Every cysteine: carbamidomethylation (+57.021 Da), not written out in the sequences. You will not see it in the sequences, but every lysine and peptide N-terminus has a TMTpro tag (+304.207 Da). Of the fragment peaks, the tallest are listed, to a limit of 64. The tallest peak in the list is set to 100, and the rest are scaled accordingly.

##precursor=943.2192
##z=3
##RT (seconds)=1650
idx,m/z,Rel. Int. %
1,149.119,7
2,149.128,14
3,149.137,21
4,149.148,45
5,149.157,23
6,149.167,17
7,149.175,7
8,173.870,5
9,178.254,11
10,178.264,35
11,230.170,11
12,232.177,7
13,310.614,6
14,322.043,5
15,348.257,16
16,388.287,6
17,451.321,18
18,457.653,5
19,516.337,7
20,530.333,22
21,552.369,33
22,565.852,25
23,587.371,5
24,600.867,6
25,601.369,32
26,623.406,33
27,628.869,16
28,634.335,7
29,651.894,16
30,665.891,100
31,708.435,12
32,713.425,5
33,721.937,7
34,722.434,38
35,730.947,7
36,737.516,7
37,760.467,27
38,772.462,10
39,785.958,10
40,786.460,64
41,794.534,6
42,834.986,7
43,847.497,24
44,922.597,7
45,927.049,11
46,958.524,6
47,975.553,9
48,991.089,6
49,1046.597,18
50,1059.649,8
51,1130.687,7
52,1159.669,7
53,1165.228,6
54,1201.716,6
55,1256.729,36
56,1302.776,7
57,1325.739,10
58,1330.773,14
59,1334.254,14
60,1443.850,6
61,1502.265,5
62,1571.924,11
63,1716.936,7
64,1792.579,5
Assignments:
mz,ion
451.32,y1
552.37,y2
623.41,y3
760.47,y4
847.50,y5
975.55,y6
1046.60,y7
1159.67,y8
1256.73,y9
628.87,y9 2+
737.52,b1
794.53,b2
922.60,b3
1059.65,b4
530.33,b4 2+
1130.69,b5
565.85,b5 2+
1201.72,b6
601.37,b6 2+
1330.77,b7
665.89,b7 2+
1443.85,b8
722.43,b8 2+
1571.92,b9
786.46,b9 2+
834.99,b10 2+
927.05,b12 2+
991.09,b13 2+
958.52,y6-NH3
713.43,b8-H2O 2+
1302.78,a7
634.34,PLAQSH internal
What it could be:
1. KGQHAAEIQPLAQSHATK, very high, 99%
Modifications: only the fixed ones
Precursor mass error: +2.5 ppm
Matched intensity: 63%
Taxon: Mus musculus
Order taken from the database: none

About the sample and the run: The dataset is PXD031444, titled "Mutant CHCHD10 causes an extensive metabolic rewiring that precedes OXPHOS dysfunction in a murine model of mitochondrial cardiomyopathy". Sample origin: Mus musculus. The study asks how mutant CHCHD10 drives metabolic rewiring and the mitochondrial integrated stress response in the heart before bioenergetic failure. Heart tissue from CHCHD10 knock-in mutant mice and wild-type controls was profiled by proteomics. Proteins were cut into peptides with trypsin. Instrument: Orbitrap Fusion Lumos (fragmentation by HCD).